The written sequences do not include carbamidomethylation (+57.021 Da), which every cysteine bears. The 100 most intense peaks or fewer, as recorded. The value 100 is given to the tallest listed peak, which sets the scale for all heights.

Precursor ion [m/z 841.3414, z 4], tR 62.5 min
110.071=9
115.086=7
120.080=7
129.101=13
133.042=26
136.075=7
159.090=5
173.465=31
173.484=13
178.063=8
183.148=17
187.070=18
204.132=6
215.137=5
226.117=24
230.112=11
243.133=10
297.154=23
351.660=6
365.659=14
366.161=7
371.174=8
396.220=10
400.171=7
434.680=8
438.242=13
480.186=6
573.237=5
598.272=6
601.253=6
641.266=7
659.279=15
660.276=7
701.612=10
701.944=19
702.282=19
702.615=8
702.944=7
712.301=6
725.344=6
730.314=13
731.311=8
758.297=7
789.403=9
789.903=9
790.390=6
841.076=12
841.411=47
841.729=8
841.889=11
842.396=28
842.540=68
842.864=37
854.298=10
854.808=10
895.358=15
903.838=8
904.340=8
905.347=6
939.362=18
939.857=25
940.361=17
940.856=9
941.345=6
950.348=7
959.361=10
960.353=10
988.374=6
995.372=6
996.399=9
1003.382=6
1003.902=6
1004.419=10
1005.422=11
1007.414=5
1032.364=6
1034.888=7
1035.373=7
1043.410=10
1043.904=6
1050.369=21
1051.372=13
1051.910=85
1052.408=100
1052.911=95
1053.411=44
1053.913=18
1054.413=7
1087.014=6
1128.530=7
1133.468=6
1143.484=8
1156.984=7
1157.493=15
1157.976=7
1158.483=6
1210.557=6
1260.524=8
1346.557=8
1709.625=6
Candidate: TQEGGWACCPLPQAVCCEDFTHCCPHGK [near certain, 99%]
Chemical formula: C138H204N42O45S6
Mass error: +2.2 ppm
Bond coverage: 16 of 27
Precursor neutral mass: 3361.336 Da
Stretches of unproven order: T1-Q2, E3-W6, P10-L11, C16-D19, P25-H26, G27-K28
Fragment matches: 1052.408 y17^2 iso1, 1052.911 y17^2 iso2, 1051.910 y17^2, 1053.411 y17^2 iso3, 133.042 Imm-C(cam), 939.857 y15^2 iso1, 297.154 int(PQA), 1050.369 b9, 702.282 y17^3 iso2, 701.944 y17^3 iso1, 939.362 y15^2, 940.361 y15^2 iso2, 659.279 b6, 895.358 y7, 1157.493 y19^2 iso1, 730.314 b7, 1051.372 b9 iso1, 129.101 y1-H2O, 438.242 y4, 230.112 b2, 1043.410 y17-NH3^2, 396.220 int(PQAV), 854.298 y13^2, 701.612 y17^3, 110.071 Imm-H, 996.399 y8, 940.856 y15^2 iso3, 1143.484 y9, 904.340 y14^2 iso1, 371.174 int(CPL), 702.615 y17^3 iso3, 1260.524 b11, 903.838 y14^2, 731.311 b7 iso1, 120.080 Imm-F, 1156.984 y19^2, 641.266 b6-H2O, 660.276 b6 iso1, 758.297 y6, 1043.904 y17-NH3^2 iso1, 598.272 y5, 1003.382 y16^2, 1032.364 b9-H2O, 712.301 b7-H2O, 204.132 y2, 159.090 Imm-W

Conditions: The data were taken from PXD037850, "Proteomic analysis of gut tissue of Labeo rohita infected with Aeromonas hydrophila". The biological source of the sample is Labeo rohita. Sample conditions: material: intestine tissue; treatment: vehicle (PBS injection); time: 48 hours post infection. Digest: trypsin. Run on Orbitrap Fusion, fragmented with HCD.